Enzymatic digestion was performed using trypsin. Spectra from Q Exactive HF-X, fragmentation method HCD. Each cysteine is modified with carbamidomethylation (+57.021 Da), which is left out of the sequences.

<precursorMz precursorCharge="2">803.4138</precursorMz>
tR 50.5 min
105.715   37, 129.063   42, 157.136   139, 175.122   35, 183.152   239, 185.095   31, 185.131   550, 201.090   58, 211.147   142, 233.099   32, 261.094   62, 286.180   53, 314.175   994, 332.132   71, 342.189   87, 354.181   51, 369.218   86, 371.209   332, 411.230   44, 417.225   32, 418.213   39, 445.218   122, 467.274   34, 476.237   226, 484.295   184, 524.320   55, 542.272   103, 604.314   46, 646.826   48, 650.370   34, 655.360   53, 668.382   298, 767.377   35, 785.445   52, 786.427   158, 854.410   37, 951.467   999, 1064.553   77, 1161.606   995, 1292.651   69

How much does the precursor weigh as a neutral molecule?
M = (m/z − 1.00728) × 2 = 1604.813 Da.

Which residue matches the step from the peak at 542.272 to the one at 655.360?
Gap 113.088: leucine or isoleucine (L/I), residue mass 113.084.

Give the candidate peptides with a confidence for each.
LAEMPIPSYSVGGER
Match confidence: 99%

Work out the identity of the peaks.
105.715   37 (unassigned), 129.063   42 (unassigned), 157.136   139 (a(2)), 175.122   35 (y(1)), 183.152   239 (int(PI-CO)), 185.095   31 (int(PS)), 185.131   550 (b(2)), 201.090   58 (int(AE)), 211.147   142 (int(PI)), 233.099   32 (int(EM-CO)), 261.094   62 (int(EM)), 286.180   53 (a(3)), 314.175   994 (b(3)), 332.132   71 (int(AEM)), 342.189   87 (int(MPI)), 354.181   51 (unassigned), 369.218   86 (unassigned), 371.209   332 (unassigned), 411.230   44 (unassigned), 417.225   32 (a(4)), 418.213   39 (y(4)), 445.218   122 (b(4)), 467.274   34 (unassigned), 476.237   226 (y(9)^2), 484.295   184 (unassigned), 524.320   55 (unassigned), 542.272   103 (b(5)), 604.314   46 (y(6)), 646.826   48 (y(12)^2), 650.370   34 (unassigned), 655.360   53 (b(6)), 668.382   298 (unassigned), 767.377   35 (y(7)), 785.445   52 (unassigned), 786.427   158 (unassigned), 854.410   37 (y(8)), 951.467   999 (y(9)), 1064.553   77 (y(10)), 1161.606   995 (y(11)), 1292.651   69 (y(12))